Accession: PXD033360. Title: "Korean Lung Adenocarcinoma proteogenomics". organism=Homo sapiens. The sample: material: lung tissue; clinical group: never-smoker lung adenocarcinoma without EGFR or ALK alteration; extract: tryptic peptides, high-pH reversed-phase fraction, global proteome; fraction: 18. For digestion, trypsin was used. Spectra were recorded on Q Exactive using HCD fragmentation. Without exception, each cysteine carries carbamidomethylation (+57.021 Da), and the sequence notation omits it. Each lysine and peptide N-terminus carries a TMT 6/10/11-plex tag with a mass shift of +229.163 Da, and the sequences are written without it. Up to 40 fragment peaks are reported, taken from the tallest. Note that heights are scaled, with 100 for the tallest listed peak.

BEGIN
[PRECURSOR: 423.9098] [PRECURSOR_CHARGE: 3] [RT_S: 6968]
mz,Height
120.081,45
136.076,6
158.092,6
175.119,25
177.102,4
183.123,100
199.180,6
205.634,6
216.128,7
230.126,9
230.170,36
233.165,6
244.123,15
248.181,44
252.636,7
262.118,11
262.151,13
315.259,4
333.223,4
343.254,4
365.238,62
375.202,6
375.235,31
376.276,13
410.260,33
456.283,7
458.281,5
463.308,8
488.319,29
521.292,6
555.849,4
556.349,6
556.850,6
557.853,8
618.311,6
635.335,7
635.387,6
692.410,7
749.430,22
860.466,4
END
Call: YQGGFLISR [high]
Formula: C56[13C]4H93N14[15N]O15 | Monoisotopic mass: 1268.7080 Da | Error: -0.3 ppm | Share of listed intensity explained: 52% | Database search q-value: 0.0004 | Source protein: Puromycin-sensitive aminopeptidase (NPEPPS, P55786) | Order not shown by the fragments: Y1-Q2
Peak labels:
120.08  immonium F
136.08  immonium Y
158.09  y1-NH3
175.12  y1
230.17  cleaved tag
262.12  int. GGF
262.15  y2
365.24  a1
375.20  int. GGFL
375.24  y3
488.32  y4
521.29  b2
618.31  b4-NH3
635.34  b4
635.39  y5
692.41  y6
749.43  y7
860.47  y8-NH3